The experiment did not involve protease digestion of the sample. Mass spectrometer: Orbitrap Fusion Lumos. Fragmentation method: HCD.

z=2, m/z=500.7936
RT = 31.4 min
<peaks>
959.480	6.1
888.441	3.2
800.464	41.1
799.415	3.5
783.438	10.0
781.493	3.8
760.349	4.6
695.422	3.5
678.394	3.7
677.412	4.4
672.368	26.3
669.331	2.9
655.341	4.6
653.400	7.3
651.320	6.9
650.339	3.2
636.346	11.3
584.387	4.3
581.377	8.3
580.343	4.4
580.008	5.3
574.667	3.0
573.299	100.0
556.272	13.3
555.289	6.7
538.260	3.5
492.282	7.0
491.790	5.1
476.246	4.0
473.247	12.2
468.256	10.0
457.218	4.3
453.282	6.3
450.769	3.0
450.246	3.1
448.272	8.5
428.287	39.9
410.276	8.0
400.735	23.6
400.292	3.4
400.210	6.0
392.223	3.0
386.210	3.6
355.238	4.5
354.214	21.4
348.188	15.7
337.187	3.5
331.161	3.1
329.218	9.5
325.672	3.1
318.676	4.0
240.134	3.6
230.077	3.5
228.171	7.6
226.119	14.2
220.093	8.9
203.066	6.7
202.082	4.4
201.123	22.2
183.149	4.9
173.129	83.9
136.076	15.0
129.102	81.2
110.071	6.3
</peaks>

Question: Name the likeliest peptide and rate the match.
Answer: TVKVPQKNS (confidence 99%)

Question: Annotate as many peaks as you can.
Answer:
m/z 173.129: a2
m/z 201.123: b2
m/z 202.082: y2-H2O
m/z 203.066: y2-NH3
m/z 220.093: y2
m/z 226.119: int. PQ
m/z 228.171: int. VK
m/z 329.218: b3
m/z 331.161: y3-NH3
m/z 348.188: y3
m/z 354.214: int. PQK
m/z 392.223: y7-NH3 2+
m/z 400.292: a4
m/z 400.735: y7 2+
m/z 410.276: b4-H2O
m/z 428.287: b4
m/z 448.272: b8 2+
m/z 453.282: int. KVPQ
m/z 468.256: int. PQKN
m/z 476.246: y4
m/z 491.790: p-H2O 2+
m/z 492.282: p-NH3 2+
m/z 555.289: y5-H2O
m/z 556.272: y5-NH3
m/z 573.299: y5
m/z 653.400: b6
m/z 655.341: y6-NH3
m/z 672.368: y6
m/z 781.493: b7
m/z 783.438: y7-NH3
m/z 800.464: y7

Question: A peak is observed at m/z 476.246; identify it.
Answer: The ion observed at m/z 476.246 is y4. It represents the last 4 residues (QKNS), charge 1+.

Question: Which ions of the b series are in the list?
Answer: b2, b3, b4, b6, b7 and b8.